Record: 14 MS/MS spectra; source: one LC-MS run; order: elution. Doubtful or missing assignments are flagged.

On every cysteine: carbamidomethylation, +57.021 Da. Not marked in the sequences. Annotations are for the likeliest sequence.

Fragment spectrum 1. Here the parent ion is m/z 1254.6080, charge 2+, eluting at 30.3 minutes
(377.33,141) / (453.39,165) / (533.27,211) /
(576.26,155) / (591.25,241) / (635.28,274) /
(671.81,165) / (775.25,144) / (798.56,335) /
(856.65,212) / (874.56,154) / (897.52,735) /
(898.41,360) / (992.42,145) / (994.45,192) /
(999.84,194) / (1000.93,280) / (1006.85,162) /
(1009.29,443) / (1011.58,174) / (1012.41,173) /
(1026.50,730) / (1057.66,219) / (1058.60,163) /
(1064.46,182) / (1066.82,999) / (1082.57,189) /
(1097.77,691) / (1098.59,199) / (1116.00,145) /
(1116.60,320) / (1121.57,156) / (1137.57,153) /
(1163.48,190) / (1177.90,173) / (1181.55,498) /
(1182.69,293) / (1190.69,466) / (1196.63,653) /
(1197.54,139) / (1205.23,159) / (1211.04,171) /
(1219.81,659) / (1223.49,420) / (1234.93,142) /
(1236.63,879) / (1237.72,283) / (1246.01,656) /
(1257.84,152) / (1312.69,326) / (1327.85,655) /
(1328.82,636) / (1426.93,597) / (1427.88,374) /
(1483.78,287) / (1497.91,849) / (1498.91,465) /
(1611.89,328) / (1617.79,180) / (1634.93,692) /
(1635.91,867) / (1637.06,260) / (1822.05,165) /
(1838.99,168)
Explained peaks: 533.27 -> y5, 798.56 -> y7 +QH, 897.52 -> y8 +V, 1026.50 -> y9 +E, 1097.77 -> y10 +A, 1196.63 -> y11 +V, 1327.85 -> y12 +M, 1426.93 -> y13 +V, 1497.91 -> y14 +A, 1634.93 -> y15 +H, 1009.29 -> y19++, 874.56 -> b8, 1011.58 -> b9 +H, 1082.57 -> b10 +A, 1181.55 -> b11 +V, 1312.69 -> b12 +M, 1611.89 -> b15 +VAE, 1838.99 -> b17 +VQ, 994.45 -> b9-NH3, 1064.46 -> b10-H2O, 1822.05 -> b17-NH3, 377.33 -> y3 or b3, 1057.66 -> y20-H2O++ or b20-H2O++, 1066.82 -> y20++ or b20++, 1246.01 -> precursor-H2O++, 898.41 -> y8 isotope, 1098.59 -> y10 isotope, 1182.69 -> b11 isotope, 1197.54 -> y11 isotope, 1328.82 -> y12 isotope, 1427.88 -> y13 isotope, 1498.91 -> y14 isotope, 1635.91 -> y15 isotope
Leading candidate: NYVN(deam)GSTHHAVMVAEVQHGVTTR
Estimated probability: 90%
Modifications: deamidation on N4; Theoretical neutral mass: 2507.1976 Da; Bonds covered: 12 of 22; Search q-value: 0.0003

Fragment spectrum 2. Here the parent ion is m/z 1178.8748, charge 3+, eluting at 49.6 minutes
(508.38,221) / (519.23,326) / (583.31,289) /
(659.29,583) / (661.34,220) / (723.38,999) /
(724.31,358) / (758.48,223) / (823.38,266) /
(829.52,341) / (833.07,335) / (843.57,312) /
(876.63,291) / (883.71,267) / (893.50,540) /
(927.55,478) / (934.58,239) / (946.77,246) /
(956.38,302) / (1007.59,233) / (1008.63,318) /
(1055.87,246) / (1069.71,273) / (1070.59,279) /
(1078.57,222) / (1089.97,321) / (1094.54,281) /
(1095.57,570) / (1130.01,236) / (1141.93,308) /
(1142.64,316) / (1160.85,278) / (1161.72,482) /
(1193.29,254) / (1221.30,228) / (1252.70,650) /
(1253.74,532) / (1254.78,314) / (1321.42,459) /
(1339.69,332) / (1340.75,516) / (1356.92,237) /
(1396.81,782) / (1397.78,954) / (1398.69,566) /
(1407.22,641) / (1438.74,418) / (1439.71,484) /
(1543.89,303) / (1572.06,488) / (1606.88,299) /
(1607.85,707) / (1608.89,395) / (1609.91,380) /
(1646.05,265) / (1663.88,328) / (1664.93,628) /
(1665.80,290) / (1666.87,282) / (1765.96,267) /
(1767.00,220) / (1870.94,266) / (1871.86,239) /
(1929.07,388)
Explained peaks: 519.23 -> y5, 723.38 -> y7 +GM(ox), 893.50 -> y9 +AV, 1008.63 -> y10 +N(deam), 1095.57 -> y11 +S, 1340.75 -> y14 +SGT, 1397.78 -> y15 +G, 1607.85 -> y17 +PL, 1664.93 -> y18 +G, 833.07 -> y18++, 1765.96 -> y19 +T, 883.71 -> y19++, 1572.06 -> y31++, 1339.69 -> b12, 1438.74 -> b13 +V, 1870.94 -> b17, 1069.71 -> b20++ +GPL, 1141.93 -> b22++ +GS, 1078.57 -> y11-NH3, 876.63 -> b16-H2O++ or y9-NH3, 724.31 -> y7 isotope, 1398.69 -> y15 isotope, 1608.89 -> y17 isotope, 1665.80 -> y18 isotope, 1767.00 -> y19 isotope, 1871.86 -> b17 isotope
Leading candidate: TPGHPEYGHTDFVETTTGPLGSGTSN(deam)AVGM(ox)AMAAR
Estimated probability: 50%
Not ruled out: TPGHPEYGHTDFVETTTGPLGSGTSN(deam)AVGMAM(ox)AAR, 10%; TPGHPEYGHTDFVETTTGPLGSGTSNAVGM(ox)AMAAR selected as M+1, 10%

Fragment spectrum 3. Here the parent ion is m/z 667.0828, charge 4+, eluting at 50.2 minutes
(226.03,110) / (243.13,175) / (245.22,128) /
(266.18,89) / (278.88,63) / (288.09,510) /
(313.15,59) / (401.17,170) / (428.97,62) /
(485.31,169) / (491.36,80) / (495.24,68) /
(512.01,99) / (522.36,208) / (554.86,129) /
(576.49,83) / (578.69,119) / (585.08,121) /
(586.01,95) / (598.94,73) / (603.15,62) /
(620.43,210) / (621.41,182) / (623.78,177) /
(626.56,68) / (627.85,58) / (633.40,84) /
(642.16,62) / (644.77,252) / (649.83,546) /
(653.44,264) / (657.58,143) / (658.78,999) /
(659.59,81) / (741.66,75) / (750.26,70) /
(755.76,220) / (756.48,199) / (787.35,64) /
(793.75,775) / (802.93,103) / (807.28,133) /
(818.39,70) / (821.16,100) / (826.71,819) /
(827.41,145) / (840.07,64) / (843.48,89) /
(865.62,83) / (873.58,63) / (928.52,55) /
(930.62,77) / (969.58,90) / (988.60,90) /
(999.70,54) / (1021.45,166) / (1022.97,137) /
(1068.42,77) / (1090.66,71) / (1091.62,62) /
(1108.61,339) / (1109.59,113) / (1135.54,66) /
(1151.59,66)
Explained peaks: 522.36 -> y4, 621.41 -> y5 +V, 807.28 -> y7 +GQ(deam), 512.01 -> y13+++, 818.39 -> y14++ +T, 755.76 -> y20+++, 793.75 -> y21+++ +L, 826.71 -> y22+++ +V, 288.09 -> b3 +GMV, 401.17 -> b4 +L, 843.48 -> b8, 865.62 -> b16++, 620.43 -> b17+++ +E, 1022.97 -> b19++ +GQ(deam), 802.93 -> b22+++ +VYV, 243.13 -> y2-NH3
Leading candidate: GMVLCKPGSTTPHTDFEGQ(deam)VYVLK
Estimated probability: 95%
Modifications: deamidation on Q19; Theoretical neutral mass: 2664.2928 Da; Bonds covered: 11 of 23; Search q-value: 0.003

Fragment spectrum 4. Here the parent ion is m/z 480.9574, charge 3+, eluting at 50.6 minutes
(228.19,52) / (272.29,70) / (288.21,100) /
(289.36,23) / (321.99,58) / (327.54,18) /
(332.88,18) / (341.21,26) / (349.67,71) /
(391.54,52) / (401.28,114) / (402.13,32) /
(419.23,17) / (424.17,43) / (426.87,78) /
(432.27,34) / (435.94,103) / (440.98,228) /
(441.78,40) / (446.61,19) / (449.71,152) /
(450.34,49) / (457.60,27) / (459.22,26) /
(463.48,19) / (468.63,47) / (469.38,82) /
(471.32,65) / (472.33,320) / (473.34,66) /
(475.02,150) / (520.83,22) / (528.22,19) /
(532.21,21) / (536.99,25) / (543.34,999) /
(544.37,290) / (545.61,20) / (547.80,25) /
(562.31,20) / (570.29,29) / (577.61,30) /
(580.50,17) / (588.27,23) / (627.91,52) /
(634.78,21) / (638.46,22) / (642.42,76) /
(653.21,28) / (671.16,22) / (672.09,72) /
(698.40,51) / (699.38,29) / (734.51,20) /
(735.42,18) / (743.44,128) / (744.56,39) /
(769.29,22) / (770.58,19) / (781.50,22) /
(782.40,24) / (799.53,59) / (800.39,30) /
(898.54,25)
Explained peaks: 288.21 -> y2 +LR, 401.28 -> y3 +L, 472.33 -> y4 +A, 543.34 -> y5 +A, 642.42 -> y6 +V, 743.44 -> y7 +T, 228.19 -> b2 +VK, 570.29 -> b5 +NN(deam)L, 698.40 -> b6 +Q, 349.67 -> b6++, 799.53 -> b7 +T, 898.54 -> b8 +V, 449.71 -> b8++, 520.83 -> b10++ +AA, 440.98 -> b8-H2O++, 475.02 -> precursor-H2O+++, 402.13 -> y3 isotope, 473.34 -> y4 isotope, 544.37 -> y5 isotope, 699.38 -> b6 isotope, 744.56 -> y7 isotope, 800.39 -> b7 isotope
Leading candidate: VKNN(deam)LQTVAALLR
Estimated probability: 55%
Not ruled out: VKN(deam)NLQTVAALLR, 40%
Localization is not certain.

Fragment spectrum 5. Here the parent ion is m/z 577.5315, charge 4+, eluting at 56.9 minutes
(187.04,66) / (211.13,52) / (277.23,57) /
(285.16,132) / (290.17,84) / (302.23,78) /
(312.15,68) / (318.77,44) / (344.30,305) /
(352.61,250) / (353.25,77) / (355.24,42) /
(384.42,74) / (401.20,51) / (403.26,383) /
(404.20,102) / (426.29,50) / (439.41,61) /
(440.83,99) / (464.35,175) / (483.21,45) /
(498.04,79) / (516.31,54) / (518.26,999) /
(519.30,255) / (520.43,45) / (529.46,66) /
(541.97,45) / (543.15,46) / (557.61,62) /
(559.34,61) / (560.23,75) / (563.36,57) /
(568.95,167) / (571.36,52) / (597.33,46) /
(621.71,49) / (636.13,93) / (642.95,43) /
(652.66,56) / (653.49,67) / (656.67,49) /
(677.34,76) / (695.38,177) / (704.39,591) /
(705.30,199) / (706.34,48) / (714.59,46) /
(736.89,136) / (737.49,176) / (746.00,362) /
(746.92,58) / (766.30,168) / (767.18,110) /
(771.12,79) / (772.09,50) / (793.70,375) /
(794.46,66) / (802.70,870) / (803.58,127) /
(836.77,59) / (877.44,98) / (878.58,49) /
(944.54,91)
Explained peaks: 290.17 -> y2 +DR, 403.26 -> y3 +L, 518.26 -> y4 +D, 704.39 -> y5 +W, 352.61 -> y5++, 516.31 -> y8++ +LTL, 771.12 -> y13++, 285.16 -> b2 +FH, 440.83 -> b7++, 695.38 -> b12++, 746.00 -> b13++ +T, 802.70 -> b14++ +L, 736.89 -> b13-H2O++, 519.30 -> y4 isotope, 705.30 -> y5 isotope
Leading candidate: FHHDVMLN(deam)SHGLTLWDLDR
Estimated probability: 95%
Modifications: deamidation on N8; Theoretical neutral mass: 2306.0902 Da; Bonds covered: 10 of 18; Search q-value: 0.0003

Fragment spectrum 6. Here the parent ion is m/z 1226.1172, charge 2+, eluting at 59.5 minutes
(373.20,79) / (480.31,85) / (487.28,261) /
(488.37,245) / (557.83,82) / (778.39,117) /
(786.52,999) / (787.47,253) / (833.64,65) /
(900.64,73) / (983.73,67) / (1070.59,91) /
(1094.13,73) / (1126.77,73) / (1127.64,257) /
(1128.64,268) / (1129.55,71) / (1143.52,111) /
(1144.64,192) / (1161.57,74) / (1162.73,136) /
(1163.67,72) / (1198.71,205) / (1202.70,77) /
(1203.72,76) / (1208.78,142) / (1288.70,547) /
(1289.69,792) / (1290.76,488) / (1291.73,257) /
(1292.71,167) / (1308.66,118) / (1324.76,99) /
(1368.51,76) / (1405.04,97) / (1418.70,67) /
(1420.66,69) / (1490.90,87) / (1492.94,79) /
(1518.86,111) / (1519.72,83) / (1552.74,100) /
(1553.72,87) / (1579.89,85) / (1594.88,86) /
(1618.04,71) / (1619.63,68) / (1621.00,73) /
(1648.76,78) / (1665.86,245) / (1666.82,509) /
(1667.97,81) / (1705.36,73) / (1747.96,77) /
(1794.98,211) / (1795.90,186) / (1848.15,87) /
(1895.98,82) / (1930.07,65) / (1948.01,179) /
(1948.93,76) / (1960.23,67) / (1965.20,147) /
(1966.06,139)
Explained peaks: 778.39 -> y6, 1288.70 -> y12, 1518.86 -> y14 +TE, 1618.04 -> y15 +V, 833.64 -> b8, 1162.73 -> b11 +VTE, 373.20 -> y3-NH3, 1163.67 -> b11 isotope, 1519.72 -> y14 isotope
Leading candidate: YTGGILVEVTEPPAGGMPYKQDK selected as M+1
Estimated probability: 20%
Not ruled out: YTGGILVEVTEPPAGGMPYKQ(deam)DK, 20%
A deamidated peptide is hard to tell from a heavier isotope of the unmodified one.

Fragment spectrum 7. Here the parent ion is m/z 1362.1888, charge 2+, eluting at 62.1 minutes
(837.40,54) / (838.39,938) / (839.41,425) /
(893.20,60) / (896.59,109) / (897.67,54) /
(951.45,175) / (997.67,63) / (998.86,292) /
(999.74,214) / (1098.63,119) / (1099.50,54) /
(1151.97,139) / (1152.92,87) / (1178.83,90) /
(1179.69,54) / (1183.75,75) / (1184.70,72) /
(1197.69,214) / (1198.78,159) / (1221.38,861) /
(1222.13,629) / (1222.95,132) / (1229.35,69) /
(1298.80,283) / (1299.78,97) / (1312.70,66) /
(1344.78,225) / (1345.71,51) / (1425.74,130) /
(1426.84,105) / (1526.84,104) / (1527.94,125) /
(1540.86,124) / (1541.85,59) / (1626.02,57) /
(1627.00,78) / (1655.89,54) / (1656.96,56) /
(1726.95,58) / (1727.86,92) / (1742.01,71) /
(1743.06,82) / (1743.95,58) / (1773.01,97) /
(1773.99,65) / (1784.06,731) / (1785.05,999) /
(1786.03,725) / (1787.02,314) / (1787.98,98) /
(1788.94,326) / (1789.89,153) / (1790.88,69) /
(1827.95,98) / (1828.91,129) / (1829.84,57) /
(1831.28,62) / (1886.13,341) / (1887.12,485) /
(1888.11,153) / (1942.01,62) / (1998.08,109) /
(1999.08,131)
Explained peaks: 838.39 -> y7, 951.45 -> y8 +I, 1098.63 -> y9 +F, 1197.69 -> y10 +V, 1312.70 -> y11 +D, 1425.74 -> y12 +L, 1540.86 -> y13 +D, 1655.89 -> y14 +D, 1726.95 -> y15 +A, 1827.95 -> y16 +T, 1998.08 -> y18 +GI, 896.59 -> b10, 997.67 -> b11 +T, 1183.75 -> b13 +AD, 1298.80 -> b14 +D, 1526.84 -> b16 +LD, 1626.02 -> b17 +V, 1773.01 -> b18 +F, 1886.13 -> b19 +I, 839.41 -> y7 isotope, 897.67 -> b10 isotope, 1099.50 -> y9 isotope, 1198.78 -> y10 isotope, 1299.78 -> b14 isotope, 1426.84 -> y12 isotope, 1541.85 -> y13 isotope, 1656.96 -> y14 isotope, 1773.99 -> b18 isotope, 1828.91 -> y16 isotope, 1887.12 -> b19 isotope, 1999.08 -> y18 isotope
Leading candidate: AKEAIAAAGITADDLDVFIPHQAN(deam)DR
Estimated probability: 50%
Not ruled out: AKEAIAAAGITADDLDVFIPHQ(deam)ANDR, 35%
Localization is not certain.

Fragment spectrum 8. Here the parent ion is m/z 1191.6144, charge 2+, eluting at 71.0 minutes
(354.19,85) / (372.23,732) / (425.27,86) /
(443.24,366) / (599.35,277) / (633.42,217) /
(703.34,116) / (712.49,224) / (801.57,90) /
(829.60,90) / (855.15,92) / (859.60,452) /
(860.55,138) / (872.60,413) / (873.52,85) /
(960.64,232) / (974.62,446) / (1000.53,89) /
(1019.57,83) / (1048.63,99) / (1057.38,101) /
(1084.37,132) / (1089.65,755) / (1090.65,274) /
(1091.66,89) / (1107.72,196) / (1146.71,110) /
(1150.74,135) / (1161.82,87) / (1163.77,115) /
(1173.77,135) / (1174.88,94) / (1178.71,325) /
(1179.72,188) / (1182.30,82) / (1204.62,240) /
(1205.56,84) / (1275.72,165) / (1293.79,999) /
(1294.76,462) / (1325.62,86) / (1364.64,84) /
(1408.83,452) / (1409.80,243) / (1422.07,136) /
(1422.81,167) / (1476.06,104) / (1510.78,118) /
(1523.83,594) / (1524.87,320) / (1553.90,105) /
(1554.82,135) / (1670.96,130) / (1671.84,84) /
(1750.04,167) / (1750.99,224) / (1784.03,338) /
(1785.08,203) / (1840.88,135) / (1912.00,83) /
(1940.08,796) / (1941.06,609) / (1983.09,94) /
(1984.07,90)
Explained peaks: 372.23 -> y4, 443.24 -> y5 +A, 599.35 -> y7 +GV, 859.60 -> y9 +FL, 974.62 -> y10 +D, 1089.65 -> y11 +D, 1204.62 -> y12 +N(deam), 1275.72 -> y13 +A, 1422.81 -> y14 +F, 1553.90 -> y15 +M, 1750.04 -> y17 +PV, 633.42 -> b5, 829.60 -> b7 +PV, 960.64 -> b8 +M, 1107.72 -> b9 +F, 1178.71 -> b10 +A, 1293.79 -> b11 +N(deam), 1408.83 -> b12 +D, 1523.83 -> b13 +D, 1670.96 -> b14 +F, 1784.03 -> b15 +L, 1840.88 -> b16 +G, 1940.08 -> b17 +V, 425.27 -> y5-H2O, 1161.82 -> b10-NH3, 801.57 -> a7, 1150.74 -> a10, 1983.09 -> a18, 712.49 -> y8 or b6-H2O, 860.55 -> y9 isotope, 1179.72 -> b10 isotope, 1205.56 -> y12 isotope, 1294.76 -> b11 isotope, 1409.80 -> b12 isotope, 1524.87 -> b13 isotope, 1671.84 -> b14 isotope, 1750.99 -> y17 isotope, 1785.08 -> b15 isotope, 1941.06 -> b17 isotope
Leading candidate: SLYLRPVMFAN(deam)DDFLGVAPAGK
Estimated probability: 99%
Modifications: deamidation on N11; Theoretical neutral mass: 2381.2090 Da; Bonds covered: 13 of 21; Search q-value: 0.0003

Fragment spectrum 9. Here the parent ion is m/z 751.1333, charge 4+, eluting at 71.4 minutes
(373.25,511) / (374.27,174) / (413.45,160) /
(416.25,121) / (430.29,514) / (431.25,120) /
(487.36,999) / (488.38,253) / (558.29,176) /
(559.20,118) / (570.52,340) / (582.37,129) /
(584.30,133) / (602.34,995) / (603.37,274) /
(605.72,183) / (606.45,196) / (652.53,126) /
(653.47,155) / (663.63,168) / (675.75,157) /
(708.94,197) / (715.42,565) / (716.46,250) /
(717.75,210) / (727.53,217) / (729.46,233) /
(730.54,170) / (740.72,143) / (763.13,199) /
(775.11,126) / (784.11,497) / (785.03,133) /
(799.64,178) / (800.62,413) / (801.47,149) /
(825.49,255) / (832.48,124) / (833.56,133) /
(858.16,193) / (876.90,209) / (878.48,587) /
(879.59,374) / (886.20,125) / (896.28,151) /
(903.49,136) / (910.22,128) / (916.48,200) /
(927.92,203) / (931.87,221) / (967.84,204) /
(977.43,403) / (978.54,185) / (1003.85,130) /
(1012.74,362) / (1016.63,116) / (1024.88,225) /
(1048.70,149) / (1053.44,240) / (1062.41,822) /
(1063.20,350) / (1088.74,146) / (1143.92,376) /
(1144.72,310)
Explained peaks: 373.25 -> y3 +PTR, 430.29 -> y4 +G, 487.36 -> y5 +G, 602.34 -> y6 +D, 715.42 -> y7 +L, 878.48 -> y8 +Y, 1048.70 -> y10 +AV, 896.28 -> y17++, 1024.88 -> y20++ +DAA, 1088.74 -> y21++ +Q, 653.47 -> b7, 825.49 -> b9 +TA, 413.45 -> b9++, 570.52 -> b12++ +QDA, 663.63 -> b14++ +AD, 727.53 -> b15++ +Q, 784.11 -> b16++ +L, 1012.74 -> b21++, 1062.41 -> b22++ +V, 1143.92 -> b23++ +Y, 584.30 -> y6-H2O, 977.43 -> y9 or b20++, 374.27 -> y3 isotope, 431.25 -> y4 isotope, 488.38 -> y5 isotope, 603.37 -> y6 isotope, 716.46 -> y7 isotope, 879.59 -> y8 isotope
Leading candidate: SGRPAALTAQDAADQLGTEVAVYLDGGPTR selected as M+1
Estimated probability: 90%
Not ruled out: SGRPAALTAQDAADQ(deam)LGTEVAVYLDGGPTR, 5%
A deamidated peptide is hard to tell from a heavier isotope of the unmodified one.
Modifications: none; Theoretical neutral mass: 2999.4948 Da; Bonds covered: 16 of 29; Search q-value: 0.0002

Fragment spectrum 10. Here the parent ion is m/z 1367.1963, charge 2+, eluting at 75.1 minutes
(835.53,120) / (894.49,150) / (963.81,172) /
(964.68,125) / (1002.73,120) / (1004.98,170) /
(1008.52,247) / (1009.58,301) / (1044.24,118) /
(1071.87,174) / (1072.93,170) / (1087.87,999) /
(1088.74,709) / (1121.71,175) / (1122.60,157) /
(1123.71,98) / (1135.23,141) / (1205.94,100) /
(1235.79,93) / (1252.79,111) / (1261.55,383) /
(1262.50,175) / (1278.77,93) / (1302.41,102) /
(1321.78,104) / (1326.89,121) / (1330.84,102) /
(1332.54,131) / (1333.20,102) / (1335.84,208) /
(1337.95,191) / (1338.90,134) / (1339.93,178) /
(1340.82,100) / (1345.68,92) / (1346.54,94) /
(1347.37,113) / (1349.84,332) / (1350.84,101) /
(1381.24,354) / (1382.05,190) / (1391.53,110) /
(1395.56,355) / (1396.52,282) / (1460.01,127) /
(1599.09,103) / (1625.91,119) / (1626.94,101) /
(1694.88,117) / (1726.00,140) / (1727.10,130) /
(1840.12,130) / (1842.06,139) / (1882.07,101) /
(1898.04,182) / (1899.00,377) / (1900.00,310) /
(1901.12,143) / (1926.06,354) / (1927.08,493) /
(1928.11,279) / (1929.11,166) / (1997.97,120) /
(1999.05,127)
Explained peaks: 894.49 -> y8, 1008.52 -> y9 +N, 1121.71 -> y10 +L, 1625.91 -> y14, 1842.06 -> y16 +TD, 1899.00 -> y17 +G, 1997.97 -> y18 +V, 1261.55 -> y23++, 835.53 -> b8, 1726.00 -> b16, 1840.12 -> b17 +N, 1122.60 -> y10 isotope, 1626.94 -> y14 isotope, 1727.10 -> b16 isotope, 1900.00 -> y17 isotope, 1999.05 -> y18 isotope
Leading candidate: VLPVVLDVGTDN(deam)M(ox)ELLNDDGYLGVR
Estimated probability: 55%
Not ruled out: VLPVVLDVGTDNM(ox)ELLN(deam)DDGYLGVR, 25%
Localization is not certain.

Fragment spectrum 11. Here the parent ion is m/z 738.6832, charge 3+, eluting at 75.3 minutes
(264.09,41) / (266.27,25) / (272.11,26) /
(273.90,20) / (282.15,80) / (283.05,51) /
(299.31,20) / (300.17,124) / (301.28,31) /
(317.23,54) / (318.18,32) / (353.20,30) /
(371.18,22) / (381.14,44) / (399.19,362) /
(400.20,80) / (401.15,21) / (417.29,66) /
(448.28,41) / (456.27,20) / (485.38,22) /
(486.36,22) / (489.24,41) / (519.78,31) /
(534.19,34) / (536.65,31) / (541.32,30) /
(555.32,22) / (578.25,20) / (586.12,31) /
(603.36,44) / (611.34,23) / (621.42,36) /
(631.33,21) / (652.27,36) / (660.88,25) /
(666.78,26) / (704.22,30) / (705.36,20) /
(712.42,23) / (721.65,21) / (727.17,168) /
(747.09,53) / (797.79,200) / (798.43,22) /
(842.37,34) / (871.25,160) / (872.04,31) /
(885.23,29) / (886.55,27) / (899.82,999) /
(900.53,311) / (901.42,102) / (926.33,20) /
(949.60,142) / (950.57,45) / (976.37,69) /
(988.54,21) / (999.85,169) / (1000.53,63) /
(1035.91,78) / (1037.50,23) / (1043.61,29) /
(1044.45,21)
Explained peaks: 541.32 -> y5, 1037.50 -> y8 +WYF, 797.79 -> y13++, 871.25 -> y14++ +F, 899.82 -> y15++ +G, 999.85 -> y17++ +TV, 417.29 -> b4, 621.42 -> b6 +GF, 300.17 -> b3-H2O, 399.19 -> b4-H2O
Leading candidate: N(deam)TTVGFTDLNLWYFGDHGR
Estimated probability: 75%
Not ruled out: NTTVGFTDLN(deam)LWYFGDHGR, 15%
Localization is not certain.

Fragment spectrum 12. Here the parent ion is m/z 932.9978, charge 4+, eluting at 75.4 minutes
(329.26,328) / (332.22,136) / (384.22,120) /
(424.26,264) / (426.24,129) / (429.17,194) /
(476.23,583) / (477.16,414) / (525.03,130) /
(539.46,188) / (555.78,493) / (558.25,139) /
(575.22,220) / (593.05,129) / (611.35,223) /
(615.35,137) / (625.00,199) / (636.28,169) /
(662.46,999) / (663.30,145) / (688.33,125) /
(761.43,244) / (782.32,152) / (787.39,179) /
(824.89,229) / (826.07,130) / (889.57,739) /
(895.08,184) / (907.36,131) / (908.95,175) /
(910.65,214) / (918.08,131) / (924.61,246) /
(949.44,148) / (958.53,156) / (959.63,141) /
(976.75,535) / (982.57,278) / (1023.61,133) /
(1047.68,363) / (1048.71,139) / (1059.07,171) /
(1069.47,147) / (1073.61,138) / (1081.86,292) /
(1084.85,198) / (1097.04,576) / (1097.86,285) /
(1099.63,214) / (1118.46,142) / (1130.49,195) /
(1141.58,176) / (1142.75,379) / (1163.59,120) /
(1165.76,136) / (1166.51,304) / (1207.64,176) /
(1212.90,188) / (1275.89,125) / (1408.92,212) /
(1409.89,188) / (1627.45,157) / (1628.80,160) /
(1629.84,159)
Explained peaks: 476.23 -> y4, 575.22 -> y5 +V, 662.46 -> y6 +S, 761.43 -> y7 +V, 889.57 -> y8 +Q, 976.75 -> y9 +S, 1047.68 -> y10 +A, 1097.04 -> y20++, 1166.51 -> b10, 1408.92 -> b12 +EL, 924.61 -> b16++, 1081.86 -> b19++ +DQA, 1163.59 -> b20++ +Y, 958.53 -> y9-H2O, 1142.75 -> y11-H2O, 1275.89 -> y12 or b22-H2O++, 663.30 -> y6 isotope, 1048.71 -> y10 isotope, 1409.89 -> b12 isotope
Leading candidate: VKLTITM(ox)TFDELKPTLDQAYKDIASQVSVPGFR selected as M+1
Estimated probability: 60%
Not ruled out: VKLTITM(ox)TFDELKPTLDQ(deam)AYKDIASQVSVPGFR, 30%
A deamidated peptide is hard to tell from a heavier isotope of the unmodified one.

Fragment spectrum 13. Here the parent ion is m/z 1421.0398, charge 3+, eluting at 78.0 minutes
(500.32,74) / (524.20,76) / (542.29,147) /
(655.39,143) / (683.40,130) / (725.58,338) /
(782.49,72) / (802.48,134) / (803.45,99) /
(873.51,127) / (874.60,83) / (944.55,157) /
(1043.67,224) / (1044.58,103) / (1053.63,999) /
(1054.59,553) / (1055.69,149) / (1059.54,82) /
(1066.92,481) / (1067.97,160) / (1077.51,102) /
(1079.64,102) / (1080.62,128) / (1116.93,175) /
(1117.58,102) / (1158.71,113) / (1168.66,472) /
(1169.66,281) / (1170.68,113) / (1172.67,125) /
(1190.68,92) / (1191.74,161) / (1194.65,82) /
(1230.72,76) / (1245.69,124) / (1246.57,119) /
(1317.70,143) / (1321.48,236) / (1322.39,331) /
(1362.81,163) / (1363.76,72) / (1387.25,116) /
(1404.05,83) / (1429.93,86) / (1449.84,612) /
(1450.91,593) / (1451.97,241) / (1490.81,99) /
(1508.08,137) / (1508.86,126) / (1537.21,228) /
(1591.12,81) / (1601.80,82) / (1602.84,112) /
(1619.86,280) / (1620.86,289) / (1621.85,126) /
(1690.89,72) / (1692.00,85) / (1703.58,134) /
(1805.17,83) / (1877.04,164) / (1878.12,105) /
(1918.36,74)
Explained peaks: 500.32 -> y5, 1053.63 -> y10, 1168.66 -> y11 +D, 1449.84 -> y14 +PAI, 725.58 -> y14++, 1692.00 -> y16 +EI, 1066.92 -> y20++, 1508.08 -> y28++, 1116.93 -> y31+++ +YLG, 542.29 -> b5, 1077.51 -> b10, 1190.68 -> b11 +L, 1362.81 -> b13 +GN(deam), 1490.81 -> b15 +GA, 1619.86 -> b16 +E, 802.48 -> y8-NH3, 1059.54 -> b10-H2O, 1172.67 -> b11-H2O, 1230.72 -> b12-NH3, 1601.80 -> b16-H2O, 1602.84 -> b16-NH3, 655.39 -> b6 or y7-NH3, 1054.59 -> y10 isotope, 1169.66 -> y11 isotope, 1363.76 -> b13 isotope, 1450.91 -> y14 isotope, 1620.86 -> b16 isotope
Leading candidate: TPVIMLSDGYLGN(deam)GAEPWQVPDLDEIPAIDPHFATAPNAK
Estimated probability: 65%

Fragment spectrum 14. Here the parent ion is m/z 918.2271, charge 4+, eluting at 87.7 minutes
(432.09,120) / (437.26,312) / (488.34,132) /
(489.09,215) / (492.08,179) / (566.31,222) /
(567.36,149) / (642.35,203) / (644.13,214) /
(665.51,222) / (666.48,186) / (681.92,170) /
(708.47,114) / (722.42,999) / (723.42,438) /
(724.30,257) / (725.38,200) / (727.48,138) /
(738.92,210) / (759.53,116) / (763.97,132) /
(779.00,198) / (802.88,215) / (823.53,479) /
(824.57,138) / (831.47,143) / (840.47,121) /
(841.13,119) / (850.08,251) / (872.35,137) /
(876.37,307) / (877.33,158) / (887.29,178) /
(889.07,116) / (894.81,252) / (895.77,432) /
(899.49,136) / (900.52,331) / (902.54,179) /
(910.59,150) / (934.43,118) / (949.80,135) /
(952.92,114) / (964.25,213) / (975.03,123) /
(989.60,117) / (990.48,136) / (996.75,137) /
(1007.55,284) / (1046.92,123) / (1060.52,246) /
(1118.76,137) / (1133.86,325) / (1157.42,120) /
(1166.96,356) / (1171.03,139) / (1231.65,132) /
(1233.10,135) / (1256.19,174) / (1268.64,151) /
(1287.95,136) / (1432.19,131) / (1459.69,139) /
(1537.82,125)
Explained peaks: 437.26 -> y3 +YVR, 566.31 -> y4 +E, 665.51 -> y5 +V, 722.42 -> y6 +G, 823.53 -> y7 +T, 1007.55 -> y9 +IA, 840.47 -> b16++, 876.37 -> b17++ +A, 1046.92 -> b21++, 989.60 -> y9-H2O, 895.77 -> b18-H2O++, 1060.52 -> y21++ or y10-H2O, 723.42 -> y6 isotope, 824.57 -> y7 isotope
Leading candidate: N(deam)ARPIVVDATVYHNAGAGDVAELAWAIATGVEYVR
Estimated probability: 50%
Not ruled out: NARPIVVDATVYHN(deam)AGAGDVAELAWAIATGVEYVR, 15%; NARPIVVDATVYHNAGAGDVAELAWAIATGVEYVR selected as M+1, 10%

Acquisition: Origin (species): Cutibacterium granulosum DSM 20700. Cleavage enzyme: trypsin. Acquisition details: instrument Orbitrap Fusion Lumos, fragmentation CID. Fragment m/z values are accurate only to about 0.5.